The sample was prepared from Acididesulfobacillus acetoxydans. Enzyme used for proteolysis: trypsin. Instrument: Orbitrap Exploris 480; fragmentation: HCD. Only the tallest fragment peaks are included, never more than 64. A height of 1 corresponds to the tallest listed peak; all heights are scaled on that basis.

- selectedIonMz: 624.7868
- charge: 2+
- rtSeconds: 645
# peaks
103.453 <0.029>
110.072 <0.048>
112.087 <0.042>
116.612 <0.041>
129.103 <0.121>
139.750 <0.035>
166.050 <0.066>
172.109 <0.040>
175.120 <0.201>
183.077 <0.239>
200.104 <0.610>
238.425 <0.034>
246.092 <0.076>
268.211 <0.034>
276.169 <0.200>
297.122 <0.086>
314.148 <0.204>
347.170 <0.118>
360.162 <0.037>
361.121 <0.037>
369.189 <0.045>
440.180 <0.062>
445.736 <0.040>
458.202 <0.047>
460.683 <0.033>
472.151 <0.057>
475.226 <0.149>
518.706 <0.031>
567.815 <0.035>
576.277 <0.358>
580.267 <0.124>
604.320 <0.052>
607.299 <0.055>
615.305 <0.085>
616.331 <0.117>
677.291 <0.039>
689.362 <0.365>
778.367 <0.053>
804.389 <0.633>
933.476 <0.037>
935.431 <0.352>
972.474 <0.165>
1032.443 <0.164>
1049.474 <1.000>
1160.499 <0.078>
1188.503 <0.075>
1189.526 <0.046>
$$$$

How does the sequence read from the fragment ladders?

From precursor m/z 624.7868 and charge 2+, the neutral mass comes to 1247.559 Da.

y ions: C-terminus first, starting mass water plus a proton (19.018):
y1 175.120: +156.102 = R
y3 347.170: +172.050 = possibly D + G
y4 475.226: +128.056 = Q
y5 576.277: +101.051 = T
y6 689.362: +113.085 = L/I
y7 804.389: +115.027 = D
y8 935.431: +131.042 = M
y9 1049.474: +114.043 = N
Mass difference, last y ion to MH+: 199.09 = possibly A + Q

b ions, from the N-terminus, starting at a proton (1.007):
b2 200.104: +199.097 = possibly A + Q
b3 314.148: +114.044 = N

What the steps support is <gap 199.097>NMDLTQ<gap 172.050>R; they leave the rest open. L is written for L/I.

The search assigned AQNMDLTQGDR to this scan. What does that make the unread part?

AQ accounts for the 199.097 gap (calc. 199.096).
GD accounts for the 172.050 gap (calc. 172.048).
Its calculated mass is 1247.556 Da, and the precursor gives 1247.559.

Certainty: high
Marked peaks:
112.087: immonium R-17
172.109: a_2
175.120: y_1
183.077: b_2-17
200.104: b_2
246.092: int NM
297.122: b_3-17
314.148: b_3
347.170: y_3
360.162: int MDL
361.121: int NMD
458.202: y_4-17
475.226: y_4
576.277: y_5
580.267: y_10-18^2+
689.362: y_6
804.389: y_7
935.431: y_8
1032.443: y_9-17
1049.474: y_9
1160.499: y_10-17